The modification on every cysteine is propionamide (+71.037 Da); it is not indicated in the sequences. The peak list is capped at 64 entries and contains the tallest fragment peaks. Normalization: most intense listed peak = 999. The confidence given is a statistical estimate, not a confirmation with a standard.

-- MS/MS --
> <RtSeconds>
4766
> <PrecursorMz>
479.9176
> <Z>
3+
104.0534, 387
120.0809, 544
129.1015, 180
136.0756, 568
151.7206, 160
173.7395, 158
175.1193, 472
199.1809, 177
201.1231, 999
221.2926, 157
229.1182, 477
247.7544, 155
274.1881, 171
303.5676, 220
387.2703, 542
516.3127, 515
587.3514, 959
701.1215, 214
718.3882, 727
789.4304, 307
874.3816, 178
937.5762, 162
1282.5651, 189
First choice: DLIGSYAMAELVR
Posterior probability: 99%
Modifications: none | Share of listed intensity explained: 71% | Bonds covered: 8 of 12 | Organism: Bos taurus | Order not fixed by the main ion series: D1-L2, I3-Y6
Assigned peaks: 104.0534 -> M immonium; 136.0756 -> Y immonium; 175.1193 -> y1; 201.1231 -> a2; 229.1182 -> b2; 274.1881 -> y2; 387.2703 -> y3; 516.3127 -> y4; 587.3514 -> y5; 718.3882 -> y6; 789.4304 -> y7

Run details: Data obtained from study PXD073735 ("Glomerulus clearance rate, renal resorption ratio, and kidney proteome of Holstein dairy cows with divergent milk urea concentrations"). The sample under study is from Bos taurus. The sample: strain: German Holstein; material: kidney cortex and medulla; medium: total mixed ration, 15% crude protein. Digested with trypsin. Data were collected on Q Exactive HF.